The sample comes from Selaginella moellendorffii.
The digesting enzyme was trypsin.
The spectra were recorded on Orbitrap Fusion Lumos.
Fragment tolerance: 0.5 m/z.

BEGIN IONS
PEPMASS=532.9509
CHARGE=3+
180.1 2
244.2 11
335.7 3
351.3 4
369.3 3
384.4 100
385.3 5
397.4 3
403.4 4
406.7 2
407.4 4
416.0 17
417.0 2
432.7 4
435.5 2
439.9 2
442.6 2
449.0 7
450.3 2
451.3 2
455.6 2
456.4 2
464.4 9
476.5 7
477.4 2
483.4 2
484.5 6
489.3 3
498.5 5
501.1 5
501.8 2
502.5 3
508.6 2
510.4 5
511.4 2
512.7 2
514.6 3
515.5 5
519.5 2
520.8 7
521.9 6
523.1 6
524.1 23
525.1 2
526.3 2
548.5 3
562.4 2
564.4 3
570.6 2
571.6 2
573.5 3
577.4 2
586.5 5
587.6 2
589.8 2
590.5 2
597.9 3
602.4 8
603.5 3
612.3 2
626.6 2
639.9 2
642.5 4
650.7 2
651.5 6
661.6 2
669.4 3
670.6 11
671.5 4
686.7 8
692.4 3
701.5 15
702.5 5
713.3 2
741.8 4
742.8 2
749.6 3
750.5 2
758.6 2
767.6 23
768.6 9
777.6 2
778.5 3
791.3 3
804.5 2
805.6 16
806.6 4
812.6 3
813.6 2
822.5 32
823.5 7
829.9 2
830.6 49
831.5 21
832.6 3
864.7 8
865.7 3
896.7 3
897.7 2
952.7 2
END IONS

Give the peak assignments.
403.4 = y3 +LDR; 502.5 = y4 +V; 573.5 = y5 +A; 670.6 = y6 +P; 767.6 = y7 +P; 384.4 = y7^2; 896.7 = y8 +E; 602.4 = b5; 701.5 = b6 +V; 830.6 = b7 +E; 416.0 = b7^2; 464.4 = b8^2 +P; 597.9 = b11^2 +PAV; 484.5 = y4-H2O; 603.5 = b5 iso1; 671.5 = y6 iso1; 702.5 = b6 iso1; 768.6 = y7 iso1; 831.5 = b7 iso1; 897.7 = y8 iso1

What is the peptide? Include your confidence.
KNDPFVEPPAVLDR [0.99]

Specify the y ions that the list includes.
y3, y4, y5, y6, y7 and y8.